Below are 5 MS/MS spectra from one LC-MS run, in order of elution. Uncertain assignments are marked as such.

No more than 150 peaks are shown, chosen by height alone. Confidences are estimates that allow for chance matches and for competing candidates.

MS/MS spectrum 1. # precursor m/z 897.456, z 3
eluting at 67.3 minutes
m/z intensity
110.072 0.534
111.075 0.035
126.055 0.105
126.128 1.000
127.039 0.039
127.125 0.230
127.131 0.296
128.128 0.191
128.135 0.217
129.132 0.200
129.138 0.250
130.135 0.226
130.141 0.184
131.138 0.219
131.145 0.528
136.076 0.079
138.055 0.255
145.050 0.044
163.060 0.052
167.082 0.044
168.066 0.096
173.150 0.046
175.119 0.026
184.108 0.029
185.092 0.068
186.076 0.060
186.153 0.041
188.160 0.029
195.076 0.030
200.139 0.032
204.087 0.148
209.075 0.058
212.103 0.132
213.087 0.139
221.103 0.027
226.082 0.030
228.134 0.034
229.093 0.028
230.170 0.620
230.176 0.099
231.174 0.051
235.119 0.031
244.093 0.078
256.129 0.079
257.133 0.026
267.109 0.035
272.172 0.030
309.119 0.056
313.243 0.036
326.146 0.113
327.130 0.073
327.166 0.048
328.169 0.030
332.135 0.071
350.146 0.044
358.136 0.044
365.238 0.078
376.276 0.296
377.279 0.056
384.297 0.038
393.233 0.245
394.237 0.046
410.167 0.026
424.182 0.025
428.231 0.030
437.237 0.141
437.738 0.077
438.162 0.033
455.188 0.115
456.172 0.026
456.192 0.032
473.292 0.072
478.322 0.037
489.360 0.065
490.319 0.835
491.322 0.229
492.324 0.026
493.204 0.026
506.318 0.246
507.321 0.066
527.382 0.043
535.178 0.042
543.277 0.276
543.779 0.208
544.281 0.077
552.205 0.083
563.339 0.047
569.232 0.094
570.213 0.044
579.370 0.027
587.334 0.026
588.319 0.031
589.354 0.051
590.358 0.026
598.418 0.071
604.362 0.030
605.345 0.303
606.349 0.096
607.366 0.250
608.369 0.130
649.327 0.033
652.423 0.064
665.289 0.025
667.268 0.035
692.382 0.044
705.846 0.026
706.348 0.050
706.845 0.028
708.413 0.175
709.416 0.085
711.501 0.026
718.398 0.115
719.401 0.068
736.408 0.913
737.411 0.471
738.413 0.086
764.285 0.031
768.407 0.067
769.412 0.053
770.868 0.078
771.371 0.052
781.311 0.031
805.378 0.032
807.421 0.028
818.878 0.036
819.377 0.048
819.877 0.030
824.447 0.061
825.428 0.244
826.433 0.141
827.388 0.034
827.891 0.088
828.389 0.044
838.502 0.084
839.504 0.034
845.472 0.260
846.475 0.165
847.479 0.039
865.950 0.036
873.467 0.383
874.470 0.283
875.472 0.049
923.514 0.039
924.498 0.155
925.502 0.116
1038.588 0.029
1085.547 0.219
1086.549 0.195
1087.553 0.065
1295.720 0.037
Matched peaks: 110.072 Imm-H, 111.075 Imm-H isotope, 126.128 reporter ion, 127.125 reporter ion, 127.131 reporter ion, 128.128 reporter ion, 128.135 reporter ion, 129.132 reporter ion, 129.138 reporter ion, 130.135 reporter ion, 130.141 reporter ion, 131.138 reporter ion, 131.145 reporter ion, 136.076 Imm-Y, 184.108 int. PN-CO, 185.092 int. PD-CO, 200.139 int. NI-CO, 212.103 int. PN, 213.087 int. PD, 226.082 int. NE-H2O, 228.134 int. NI, 229.093 int. NN, 230.170 whole tag, 231.174 whole tag isotope, 235.119 int. HP, 244.093 int. NE, 267.109 int. EH, 326.146 int. PNN, 327.130 int. DPN, 350.146 int. HPD, 358.136 int. NNE, 365.238 a1, 376.276 y1, 377.279 y1 isotope, 393.233 b1, 394.237 b1 isotope, 424.182 int. PDPN, 428.231 b5-H2O²⁺, 437.237 b5²⁺, 437.738 b5²⁺ isotope, 455.188 int. PNNE, 456.192 int. PNNE isotope, 473.292 y2-NH3, 478.322 a2, 490.319 y2, 491.322 y2 isotope, 492.324 y2 2nd isotope, 506.318 b2, 507.321 b2 isotope, 543.277 b7²⁺, 543.779 b7²⁺ isotope, 544.281 b7²⁺ 2nd isotope, 569.232 int. PNNEN, 579.370 a3, 587.334 y3-H2O, 588.319 y3-NH3, 589.354 b3-H2O, 590.358 b3-H2O isotope, 605.345 y3, 606.349 y3 isotope, 607.366 b3, 608.369 b3 isotope, 667.268 int. PDPNNE, 705.846 b10²⁺, 708.413 a4, 709.416 a4 isotope, 718.398 b4-H2O, 719.401 b4-H2O isotope, 736.408 b4, 737.411 b4 isotope, 738.413 b4 2nd isotope, 768.407 y4, 769.412 y4 isotope, 818.878 b12-NH3²⁺, 819.377 b12-NH3²⁺ isotope, 819.877 b12-NH3²⁺ 2nd isotope, 825.428 y5, 826.433 y5 isotope, 827.388 b12²⁺, 845.472 a5, 846.475 a5 isotope, 847.479 a5 2nd isotope, 873.467 b5, 874.470 b5 isotope, 875.472 b5 2nd isotope, 924.498 y6, 925.502 y6 isotope, 1085.547 b7, 1086.549 b7 isotope, 1087.553 b7 2nd isotope
Interpretation: (+229.16)-YLTEHPDPNNENIVGYN(+0.98)NK(+229.16), high, 99%
PTMs: a TMT 6/10/11-plex tag on the N-terminus, deamidation on N17 and a TMT 6/10/11-plex tag on K19; Chemical formula: C113[13C]8H182N28[15N]2O39; Calculated monoisotopic mass: 2689.3390 Da; Intensity explained: 82%; Cleavages seen: 14 of 18; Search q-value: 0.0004; Order taken from the database: P6-D7, P8-N10, E11-N12

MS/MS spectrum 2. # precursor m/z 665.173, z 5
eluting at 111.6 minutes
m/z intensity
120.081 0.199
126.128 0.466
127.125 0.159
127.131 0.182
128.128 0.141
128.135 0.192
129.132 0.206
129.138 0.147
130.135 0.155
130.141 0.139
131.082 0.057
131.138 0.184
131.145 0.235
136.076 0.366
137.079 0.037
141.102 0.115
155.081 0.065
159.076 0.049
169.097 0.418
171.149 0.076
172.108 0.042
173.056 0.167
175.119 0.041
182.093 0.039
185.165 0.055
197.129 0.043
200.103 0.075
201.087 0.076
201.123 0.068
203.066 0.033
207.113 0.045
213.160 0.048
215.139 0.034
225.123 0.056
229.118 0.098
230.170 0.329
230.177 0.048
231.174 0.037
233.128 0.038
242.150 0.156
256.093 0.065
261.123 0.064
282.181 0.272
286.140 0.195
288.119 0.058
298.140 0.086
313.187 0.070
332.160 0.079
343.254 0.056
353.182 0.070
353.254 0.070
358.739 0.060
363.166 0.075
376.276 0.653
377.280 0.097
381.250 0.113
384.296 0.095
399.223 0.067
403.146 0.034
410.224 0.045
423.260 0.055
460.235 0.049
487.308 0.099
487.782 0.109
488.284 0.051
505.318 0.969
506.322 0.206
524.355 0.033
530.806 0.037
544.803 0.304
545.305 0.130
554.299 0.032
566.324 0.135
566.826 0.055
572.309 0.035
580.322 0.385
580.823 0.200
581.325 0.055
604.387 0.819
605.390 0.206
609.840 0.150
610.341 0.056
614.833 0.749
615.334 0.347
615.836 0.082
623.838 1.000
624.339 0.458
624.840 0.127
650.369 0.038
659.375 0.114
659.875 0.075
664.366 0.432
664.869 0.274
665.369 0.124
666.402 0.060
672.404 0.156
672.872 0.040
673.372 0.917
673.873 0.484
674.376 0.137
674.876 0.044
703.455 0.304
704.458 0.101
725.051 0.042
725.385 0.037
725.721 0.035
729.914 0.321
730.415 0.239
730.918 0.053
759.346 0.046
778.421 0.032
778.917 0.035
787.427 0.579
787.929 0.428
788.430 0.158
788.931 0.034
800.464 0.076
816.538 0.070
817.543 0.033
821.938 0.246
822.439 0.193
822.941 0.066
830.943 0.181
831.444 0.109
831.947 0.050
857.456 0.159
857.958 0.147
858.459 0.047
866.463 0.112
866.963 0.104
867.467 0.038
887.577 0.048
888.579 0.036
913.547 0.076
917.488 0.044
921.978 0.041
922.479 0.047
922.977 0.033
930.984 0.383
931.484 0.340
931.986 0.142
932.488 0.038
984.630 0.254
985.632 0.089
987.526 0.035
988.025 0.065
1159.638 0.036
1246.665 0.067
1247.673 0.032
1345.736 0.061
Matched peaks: 126.128 reporter ion, 127.125 reporter ion, 127.131 reporter ion, 128.128 reporter ion, 128.135 reporter ion, 129.132 reporter ion, 129.138 reporter ion, 130.135 reporter ion, 130.141 reporter ion, 131.082 int. AS-CO, 131.138 reporter ion, 131.145 reporter ion, 136.076 Imm-Y, 137.079 Imm-Y isotope, 141.102 int. PA-CO, 159.076 int. AS, 169.097 int. PA, 172.108 int. QA-CO, 185.165 int. VI-CO, 200.103 int. QA, 201.087 int. AE, 201.123 int. ID-CO, 203.066 int. DS, 213.160 int. VI, 229.118 int. ID, 230.170 whole tag, 231.174 whole tag isotope, 233.128 int. YP-CO, 242.150 int. LQ, 261.123 int. YP, 282.181 int. PAL, 288.119 int. SAE, 313.187 int. LQA, 332.160 int. AYP, 358.739 b2²⁺, 363.166 int. QAY, 376.276 y1, 377.280 y1 isotope, 381.250 int. PALV, 403.146 int. DSAE, 423.260 b3²⁺, 487.308 y2-H2O, 487.782 b4²⁺, 488.284 b4²⁺ isotope, 505.318 y2, 506.322 y2 isotope, 544.803 b5²⁺, 545.305 b5²⁺ isotope, 580.322 b6²⁺, 580.823 b6²⁺ isotope, 581.325 b6²⁺ 2nd isotope, 604.387 y3, 605.390 y3 isotope, 614.833 b7-H2O²⁺, 615.334 b7-H2O²⁺ isotope, 615.836 b7-H2O²⁺ 2nd isotope, 623.838 b7²⁺, 624.339 b7²⁺ isotope, 624.840 b7²⁺ 2nd isotope, 673.372 b8²⁺, 673.873 b8²⁺ isotope, 674.376 b8²⁺ 2nd isotope, 674.876 b8²⁺ 3rd isotope, 703.455 y4, 704.458 y4 isotope, 729.914 b9²⁺, 730.415 b9²⁺ isotope, 730.918 b9²⁺ 2nd isotope, 778.421 b10-H2O²⁺, 778.917 b10-NH3²⁺, 787.427 b10²⁺, 787.929 b10²⁺ isotope, 788.430 b10²⁺ 2nd isotope, 788.931 b10²⁺ 3rd isotope, 816.538 y5, 817.543 y5 isotope, 821.938 b11-H2O²⁺, 822.439 b11-H2O²⁺ isotope, 822.941 b11-H2O²⁺ 2nd isotope, 830.943 b11²⁺, 831.444 b11²⁺ isotope, 831.947 b11²⁺ 2nd isotope, 857.456 b12-H2O²⁺, 857.958 b12-H2O²⁺ isotope, 858.459 b12-H2O²⁺ 2nd isotope, 866.463 b12²⁺, 866.963 b12²⁺ isotope, 867.467 b12²⁺ 2nd isotope, 887.577 y6, 888.579 y6 isotope, 921.978 b13-H2O²⁺, 922.479 b13-H2O²⁺ isotope, 922.977 b13-H2O²⁺ 2nd isotope, 930.984 b13²⁺, 931.484 b13²⁺ isotope, 931.986 b13²⁺ 2nd isotope, 932.488 b13²⁺ 3rd isotope, 984.630 y7, 985.632 y7 isotope, 987.526 b14²⁺, 988.025 b14²⁺ isotope, 1159.638 b6, 1246.665 b7, 1247.673 b7 isotope, 1345.736 b8
Interpretation: (+229.16)-K(+229.16)EEENASVIDSAELQAYPALVVEK(+229.16) with an M+2 precursor, high, 99%
PTMs: a TMT 6/10/11-plex tag on the N-terminus, a TMT 6/10/11-plex tag on K1 and a TMT 6/10/11-plex tag on K24; Chemical formula: C139[13C]12H246N31[15N]3O48; Calculated monoisotopic mass: 3318.8167 Da; Intensity explained: 84%; Cleavages seen: 20 of 23; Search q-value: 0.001; Order taken from the database: K1-E2, Q15-Y17

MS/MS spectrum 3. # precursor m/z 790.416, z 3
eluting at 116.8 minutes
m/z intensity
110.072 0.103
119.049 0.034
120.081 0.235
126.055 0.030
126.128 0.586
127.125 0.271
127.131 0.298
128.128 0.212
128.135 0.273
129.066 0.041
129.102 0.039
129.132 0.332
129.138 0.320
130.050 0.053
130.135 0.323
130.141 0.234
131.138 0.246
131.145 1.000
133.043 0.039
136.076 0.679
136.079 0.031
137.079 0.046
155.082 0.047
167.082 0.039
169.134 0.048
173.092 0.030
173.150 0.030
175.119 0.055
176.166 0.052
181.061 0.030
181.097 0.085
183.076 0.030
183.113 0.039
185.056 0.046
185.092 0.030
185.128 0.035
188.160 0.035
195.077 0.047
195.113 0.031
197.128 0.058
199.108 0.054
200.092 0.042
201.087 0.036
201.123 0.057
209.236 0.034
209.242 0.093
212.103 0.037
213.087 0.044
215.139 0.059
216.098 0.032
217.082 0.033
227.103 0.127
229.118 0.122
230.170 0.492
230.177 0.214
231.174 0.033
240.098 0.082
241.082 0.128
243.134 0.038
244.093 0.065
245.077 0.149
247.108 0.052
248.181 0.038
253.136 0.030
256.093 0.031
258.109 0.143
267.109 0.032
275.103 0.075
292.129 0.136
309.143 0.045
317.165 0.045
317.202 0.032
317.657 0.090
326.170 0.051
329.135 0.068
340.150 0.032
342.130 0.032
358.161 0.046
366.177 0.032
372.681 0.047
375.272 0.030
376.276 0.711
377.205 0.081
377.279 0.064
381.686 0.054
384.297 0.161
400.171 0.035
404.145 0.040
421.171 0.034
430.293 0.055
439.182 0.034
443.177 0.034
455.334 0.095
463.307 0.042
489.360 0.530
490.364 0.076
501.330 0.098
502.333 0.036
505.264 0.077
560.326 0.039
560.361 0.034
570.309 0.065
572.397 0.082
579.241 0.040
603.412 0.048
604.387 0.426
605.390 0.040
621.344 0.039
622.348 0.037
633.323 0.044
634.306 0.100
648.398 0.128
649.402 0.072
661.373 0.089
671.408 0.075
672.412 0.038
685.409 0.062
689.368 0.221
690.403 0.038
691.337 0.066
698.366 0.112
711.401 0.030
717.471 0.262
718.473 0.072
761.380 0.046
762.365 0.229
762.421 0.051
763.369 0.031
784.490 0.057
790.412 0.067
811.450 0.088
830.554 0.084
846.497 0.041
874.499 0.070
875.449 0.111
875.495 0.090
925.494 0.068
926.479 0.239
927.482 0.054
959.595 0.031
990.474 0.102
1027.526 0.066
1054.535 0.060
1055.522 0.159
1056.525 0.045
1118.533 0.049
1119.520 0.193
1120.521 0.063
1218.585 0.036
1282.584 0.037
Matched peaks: 126.128 reporter ion, 127.125 reporter ion, 127.131 reporter ion, 128.128 reporter ion, 128.135 reporter ion, 129.132 reporter ion, 129.138 reporter ion, 130.135 reporter ion, 130.141 reporter ion, 131.138 reporter ion, 131.145 reporter ion, 136.076 Imm-Y, 137.079 Imm-Y isotope, 230.170 whole tag, 231.174 whole tag isotope, 340.150 int. LDE-H2O, 358.161 int. LDE, 376.276 y1, 377.205 b1, 377.279 y1 isotope, 421.171 int. EYQ, 489.360 y2, 490.364 y2 isotope, 505.264 b2, 570.309 b3-CH4SO, 604.387 y3, 605.390 y3 isotope, 634.306 b3, 698.366 b4-CH4SO, 717.471 y4, 718.473 y4 isotope, 762.365 b4, 763.369 b4 isotope, 790.412 precursor³⁺, 811.450 b5-CH4SO, 830.554 y5, 875.449 b5, 926.479 b6-CH4SO, 927.482 b6-CH4SO isotope, 959.595 y6, 990.474 b6, 1055.522 b7-CH4SO, 1056.525 b7-CH4SO isotope, 1119.520 b7, 1120.521 b7 isotope, 1218.585 b8-CH4SO, 1282.584 b8
Interpretation: (+229.16)-M(+15.99)QQ(+0.98)QLDEYQELLDIK(+229.16), medium, 75%; (+229.16)-M(+15.99)QQQ(+0.98)LDEYQELLDIK(+229.16), very low, 20%
Same sequence; the site is what is uncertain.

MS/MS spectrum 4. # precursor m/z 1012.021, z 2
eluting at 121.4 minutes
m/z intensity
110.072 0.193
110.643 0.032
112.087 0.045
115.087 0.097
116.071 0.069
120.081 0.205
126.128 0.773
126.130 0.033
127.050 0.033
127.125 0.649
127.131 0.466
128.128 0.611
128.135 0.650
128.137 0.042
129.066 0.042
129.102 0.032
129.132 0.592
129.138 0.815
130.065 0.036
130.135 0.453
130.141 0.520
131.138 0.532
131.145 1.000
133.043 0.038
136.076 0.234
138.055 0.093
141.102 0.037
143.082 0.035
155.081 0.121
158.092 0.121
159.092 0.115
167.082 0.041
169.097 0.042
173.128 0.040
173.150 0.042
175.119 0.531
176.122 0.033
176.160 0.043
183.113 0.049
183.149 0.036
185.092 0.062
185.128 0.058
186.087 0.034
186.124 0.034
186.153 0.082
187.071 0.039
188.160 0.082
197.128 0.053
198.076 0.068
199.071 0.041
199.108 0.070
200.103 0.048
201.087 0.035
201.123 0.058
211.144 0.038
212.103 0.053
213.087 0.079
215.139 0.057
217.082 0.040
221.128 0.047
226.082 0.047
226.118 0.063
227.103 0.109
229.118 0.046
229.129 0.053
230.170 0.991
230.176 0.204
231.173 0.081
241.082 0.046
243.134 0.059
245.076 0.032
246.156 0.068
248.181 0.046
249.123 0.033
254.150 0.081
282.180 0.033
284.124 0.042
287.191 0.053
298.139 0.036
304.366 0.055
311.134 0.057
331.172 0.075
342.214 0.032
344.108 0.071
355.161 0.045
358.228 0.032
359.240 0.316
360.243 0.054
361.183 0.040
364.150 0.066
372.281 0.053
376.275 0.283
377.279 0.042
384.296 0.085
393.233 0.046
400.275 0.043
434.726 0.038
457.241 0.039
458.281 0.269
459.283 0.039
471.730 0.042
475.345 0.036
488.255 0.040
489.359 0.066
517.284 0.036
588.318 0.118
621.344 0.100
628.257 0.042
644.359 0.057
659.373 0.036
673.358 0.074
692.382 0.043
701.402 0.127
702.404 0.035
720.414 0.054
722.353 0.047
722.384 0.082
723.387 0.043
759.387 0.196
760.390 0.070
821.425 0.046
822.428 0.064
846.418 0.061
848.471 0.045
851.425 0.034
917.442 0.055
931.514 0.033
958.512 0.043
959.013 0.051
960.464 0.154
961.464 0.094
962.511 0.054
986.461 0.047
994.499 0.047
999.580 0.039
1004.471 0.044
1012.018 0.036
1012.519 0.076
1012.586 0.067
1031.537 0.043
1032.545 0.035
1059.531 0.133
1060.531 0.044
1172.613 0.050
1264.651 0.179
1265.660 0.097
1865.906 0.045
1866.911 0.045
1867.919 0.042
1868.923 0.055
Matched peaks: 112.087 Imm-R-NH3, 120.081 Imm-F, 126.128 reporter ion, 126.130 reporter ion, 127.125 reporter ion, 127.131 reporter ion, 128.128 reporter ion, 128.135 reporter ion, 128.137 reporter ion, 129.132 reporter ion, 129.138 reporter ion, 130.135 reporter ion, 130.141 reporter ion, 131.138 reporter ion, 131.145 reporter ion, 158.092 y1-NH3, 159.092 Imm-W, 175.119 y1, 176.122 y1 isotope, 229.129 y2-NH3, 230.170 whole tag, 231.173 whole tag isotope, 246.156 y2, 342.214 y3-NH3, 359.240 y3, 360.243 y3 isotope, 364.150 int. TFD, 457.241 y4-NH3, 458.281 b1, 459.283 b1 isotope, 644.359 b2, 722.384 y6, 723.387 y6 isotope, 759.387 b3, 760.390 b3 isotope, 846.418 b4, 851.425 y7, 960.464 b5, 961.464 b5 isotope, 1012.018 precursor²⁺, 1012.519 precursor²⁺ isotope, 1031.537 a6, 1032.545 a6 isotope, 1059.531 b6, 1060.531 b6 isotope, 1172.613 b7, 1264.651 y11, 1265.660 y11 isotope
Interpretation: (+229.16)-K(+100.02)WDSNVIETFDIAR, fairly high, 90%
PTMs: a TMT 6/10/11-plex tag on the N-terminus and succinylation on K1; Chemical formula: C88[13C]4H140N21[15N]O29; Calculated monoisotopic mass: 2022.0261 Da; Intensity explained: 66%; Cleavages seen: 11 of 13; Order taken from the database: T9-D11

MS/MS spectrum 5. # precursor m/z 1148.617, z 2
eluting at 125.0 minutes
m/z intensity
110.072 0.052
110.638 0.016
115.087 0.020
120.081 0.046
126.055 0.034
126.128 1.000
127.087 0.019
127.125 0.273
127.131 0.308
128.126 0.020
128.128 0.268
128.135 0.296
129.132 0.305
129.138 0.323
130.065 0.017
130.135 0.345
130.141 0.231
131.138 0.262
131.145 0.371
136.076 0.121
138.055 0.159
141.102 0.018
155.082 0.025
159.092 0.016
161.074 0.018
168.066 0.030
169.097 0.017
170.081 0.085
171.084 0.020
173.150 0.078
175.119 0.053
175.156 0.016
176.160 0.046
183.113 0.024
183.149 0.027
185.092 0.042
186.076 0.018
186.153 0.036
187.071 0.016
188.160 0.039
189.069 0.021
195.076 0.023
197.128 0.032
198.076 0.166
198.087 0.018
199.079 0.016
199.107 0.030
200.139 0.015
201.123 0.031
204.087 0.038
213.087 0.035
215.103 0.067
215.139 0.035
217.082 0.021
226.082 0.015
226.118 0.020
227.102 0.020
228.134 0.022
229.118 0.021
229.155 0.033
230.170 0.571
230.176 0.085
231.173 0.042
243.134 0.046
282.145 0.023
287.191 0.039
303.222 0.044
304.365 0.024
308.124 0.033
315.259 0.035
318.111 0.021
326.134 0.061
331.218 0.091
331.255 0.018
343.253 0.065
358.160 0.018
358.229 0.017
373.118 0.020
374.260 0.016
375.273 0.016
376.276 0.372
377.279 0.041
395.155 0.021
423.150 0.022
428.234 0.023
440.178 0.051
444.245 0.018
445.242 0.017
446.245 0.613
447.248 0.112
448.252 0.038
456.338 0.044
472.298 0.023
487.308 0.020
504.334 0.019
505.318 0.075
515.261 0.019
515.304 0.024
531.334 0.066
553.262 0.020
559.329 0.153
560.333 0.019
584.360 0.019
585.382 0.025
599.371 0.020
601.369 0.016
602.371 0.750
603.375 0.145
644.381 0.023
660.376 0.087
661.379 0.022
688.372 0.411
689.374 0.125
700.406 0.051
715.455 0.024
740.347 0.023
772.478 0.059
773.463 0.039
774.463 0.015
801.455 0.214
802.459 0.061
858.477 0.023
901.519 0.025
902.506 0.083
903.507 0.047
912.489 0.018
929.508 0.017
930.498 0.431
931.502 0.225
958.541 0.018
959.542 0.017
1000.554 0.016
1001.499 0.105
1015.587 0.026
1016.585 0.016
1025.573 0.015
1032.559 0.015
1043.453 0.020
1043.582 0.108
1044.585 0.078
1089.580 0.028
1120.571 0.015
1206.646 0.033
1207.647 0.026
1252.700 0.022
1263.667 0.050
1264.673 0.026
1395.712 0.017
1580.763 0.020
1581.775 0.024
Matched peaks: 126.128 reporter ion, 127.125 reporter ion, 127.131 reporter ion, 128.126 reporter ion, 128.128 reporter ion, 128.135 reporter ion, 129.132 reporter ion, 129.138 reporter ion, 130.135 reporter ion, 130.141 reporter ion, 131.138 reporter ion, 131.145 reporter ion, 136.076 Imm-Y, 161.074 int. GM-CO, 187.071 int. EG, 189.069 int. GM, 199.107 int. PE-CO, 201.123 int. DI-CO, 215.139 int. IE-CO, 227.102 int. PE, 229.118 int. DI, 230.170 whole tag, 231.173 whole tag isotope, 243.134 int. IE, 303.222 a1, 318.111 int. GME, 331.218 b1, 358.160 int. DIE, 376.276 y1, 377.279 y1 isotope, 428.234 b2-H2O, 446.245 b2, 447.248 b2 isotope, 448.252 b2 2nd isotope, 487.308 y2-H2O, 505.318 y2, 531.334 a3, 559.329 b3, 560.333 b3 isotope, 584.360 y3-H2O, 602.371 y3, 603.375 y3 isotope, 660.376 a4, 661.379 a4 isotope, 688.372 b4, 689.374 b4 isotope, 715.455 y4, 772.478 y5, 773.463 a5, 774.463 a5 isotope, 801.455 b5, 802.459 b5 isotope, 901.519 y6, 902.506 a6, 903.507 a6 isotope, 912.489 b6-H2O, 930.498 b6, 931.502 b6 isotope, 1015.587 a7, 1016.585 a7 isotope, 1025.573 b7-H2O, 1032.559 y7, 1043.582 b7, 1044.585 b7 isotope, 1089.580 y8, 1206.646 b8, 1207.647 b8 isotope, 1263.667 b9, 1264.673 b9 isotope, 1580.763 b12, 1581.775 b12 isotope
Interpretation: (+229.16)-TDIELEIYGMEGIPEK(+229.16) with an M+1 precursor, high, 99%
PTMs: a TMT 6/10/11-plex tag on the N-terminus and a TMT 6/10/11-plex tag on K16; Chemical formula: C97[13C]8H169N19[15N]2O33S; Calculated monoisotopic mass: 2294.2121 Da; Intensity explained: 79%; Cleavages seen: 15 of 15; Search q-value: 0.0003; Order taken from the database: none

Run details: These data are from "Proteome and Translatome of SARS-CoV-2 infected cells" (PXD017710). Species sampled: Homo sapiens. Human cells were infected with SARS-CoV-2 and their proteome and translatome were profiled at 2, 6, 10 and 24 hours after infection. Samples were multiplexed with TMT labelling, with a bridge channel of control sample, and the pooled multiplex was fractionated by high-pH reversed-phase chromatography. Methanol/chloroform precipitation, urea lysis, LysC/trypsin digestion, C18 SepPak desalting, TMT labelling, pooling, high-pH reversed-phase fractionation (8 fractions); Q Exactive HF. The sample: run type: fraction series; material: cells; fraction: 3. Enzyme used for proteolysis: trypsin. The mass spectrometer used was Q Exactive HF, with HCD as the fragmentation method.